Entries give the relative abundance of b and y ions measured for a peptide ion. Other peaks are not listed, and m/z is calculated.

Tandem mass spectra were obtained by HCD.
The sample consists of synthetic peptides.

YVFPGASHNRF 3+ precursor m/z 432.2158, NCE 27
166.086 13 y1
263.139 14 b2
287.148 1 y4++
322.187 2 y2
330.664 1 y5++
366.183 1 y6++
394.694 9 y7++
436.230 4 y3
443.220 100 y8++
516.754 47 y9++
573.289 6 y4
660.321 8 y5
731.358 4 y6
788.380 19 y7
885.433 9 y8

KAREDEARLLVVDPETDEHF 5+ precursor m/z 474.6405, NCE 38
166.086 10 y1
300.659 2 b5++
303.145 40 y2
319.502 1 b8+++
324.635 1 y5++
356.240 2 b3
357.196 3 b9+++
394.891 16 b10+++
427.914 10 b11+++
432.188 13 y3
437.682 2 y7++
460.937 1 b12+++
478.749 18 b8++
485.283 1 b4
499.279 5 b13+++
535.291 17 b9++
547.215 16 y4
591.833 98 b10++
600.310 8 b5
641.367 100 b11++
648.262 26 y5
690.902 19 b12++
729.353 4 b6
748.415 53 b13++
777.305 1 y6
800.390 1 b7

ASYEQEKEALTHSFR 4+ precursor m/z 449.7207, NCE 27
159.076 15 b2
175.119 2 y1
273.643 9 y4++
322.187 3 y2
324.167 7 y5++
380.709 2 y6++
409.219 12 y3
416.227 6 y7++
480.749 4 y8++
483.214 1 b8++
492.248 21 y12+++
541.255 6 b14+++
544.796 9 y9++
546.278 15 y4
546.602 100 y13+++
575.613 85 y14+++
609.317 9 y10++
647.326 13 y5
673.347 15 y11++
737.868 19 y12++
760.410 3 y6
819.400 1 y13++
831.447 2 y7
960.490 2 y8
965.421 3 b8
1088.585 1 y9

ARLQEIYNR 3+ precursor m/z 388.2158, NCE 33
175.119 22 y1
226.616 2 y3++
228.146 15 b2
235.148 2 b4++
283.158 1 y4++
289.162 21 y2
299.669 1 b5++
341.230 11 b3
452.225 100 y3
469.288 29 b4
546.301 2 y8++
565.309 20 y4
598.331 54 b5
694.352 6 y5
711.415 2 b6

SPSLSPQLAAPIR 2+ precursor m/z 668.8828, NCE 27
175.119 4 y1
185.092 10 b2
272.124 10 b3
385.208 8 b4
385.256 9 y3
433.266 15 y8++
456.293 10 y4
472.240 29 b5
476.782 7 y9++
527.330 6 y5
625.367 12 y12++
640.414 6 y6
865.525 100 y8
952.557 50 y9
1065.641 12 y10
1152.674 12 y11